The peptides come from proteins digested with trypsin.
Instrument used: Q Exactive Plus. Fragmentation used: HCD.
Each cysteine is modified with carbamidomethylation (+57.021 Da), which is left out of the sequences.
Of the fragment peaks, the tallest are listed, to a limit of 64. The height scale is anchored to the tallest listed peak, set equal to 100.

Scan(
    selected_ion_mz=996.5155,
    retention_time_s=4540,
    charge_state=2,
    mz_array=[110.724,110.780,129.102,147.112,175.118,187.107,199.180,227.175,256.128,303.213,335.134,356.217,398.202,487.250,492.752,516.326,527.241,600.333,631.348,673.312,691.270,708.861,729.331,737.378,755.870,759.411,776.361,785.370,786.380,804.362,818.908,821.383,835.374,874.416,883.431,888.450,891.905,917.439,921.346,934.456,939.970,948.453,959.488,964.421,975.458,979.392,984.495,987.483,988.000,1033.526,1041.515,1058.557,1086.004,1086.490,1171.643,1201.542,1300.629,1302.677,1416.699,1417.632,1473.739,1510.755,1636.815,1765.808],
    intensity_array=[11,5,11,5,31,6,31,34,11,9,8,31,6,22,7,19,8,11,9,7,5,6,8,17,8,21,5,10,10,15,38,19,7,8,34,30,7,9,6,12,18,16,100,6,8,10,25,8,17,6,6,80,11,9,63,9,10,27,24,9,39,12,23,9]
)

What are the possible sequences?
LLEYGNMLVAEQDNVKR
Match confidence: secure

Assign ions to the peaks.
y1 175.118
a2 199.180
b2 227.175
y2 303.213
int(YGN) 335.134
b3 356.217
y4 516.326
y5 631.348
b6-NH3 673.312
y12(2+) 708.861
y13(2+) 737.378
y6 759.411
b7-NH3 804.362
y14(2+) 818.908
b7 821.383
y15-H2O(2+) 874.416
y15(2+) 883.431
y7 888.450
b8-NH3 917.439
b8 934.456
y16(2+) 939.970
y8 959.488
parent-NH3(2+) 988.000
b9 1033.526
y9-NH3 1041.515
y9 1058.557
y10 1171.643
y11 1302.677
y12 1416.699
y13 1473.739
y14 1636.815

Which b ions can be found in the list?
b2, b3, b7, b8 and b9.